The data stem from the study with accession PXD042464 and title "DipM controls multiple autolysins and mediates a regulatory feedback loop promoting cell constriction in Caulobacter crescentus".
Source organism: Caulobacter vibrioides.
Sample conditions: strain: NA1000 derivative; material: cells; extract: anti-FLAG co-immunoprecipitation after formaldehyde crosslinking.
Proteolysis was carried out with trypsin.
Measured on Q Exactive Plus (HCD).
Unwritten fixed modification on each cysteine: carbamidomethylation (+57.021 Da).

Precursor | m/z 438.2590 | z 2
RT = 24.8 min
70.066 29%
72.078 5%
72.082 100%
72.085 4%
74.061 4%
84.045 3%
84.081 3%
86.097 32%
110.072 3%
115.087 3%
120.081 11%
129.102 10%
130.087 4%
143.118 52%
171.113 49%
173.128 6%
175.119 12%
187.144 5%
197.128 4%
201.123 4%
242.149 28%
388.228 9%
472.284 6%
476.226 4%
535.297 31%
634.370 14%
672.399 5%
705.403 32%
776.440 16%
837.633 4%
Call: VAAVFVNR
Estimated confidence: confident
Modifications: none | Molecular formula: C40H66N12O10 | Share of listed intensity explained: 72% | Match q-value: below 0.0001
Marked peaks:
imm. V 72.082
imm. F 120.081
a_2 143.118
b_2 171.113
y_1 175.119
b_3 242.149
y_3 388.228
y_4 535.297
y_5 634.370
y_6 705.403
y_7 776.440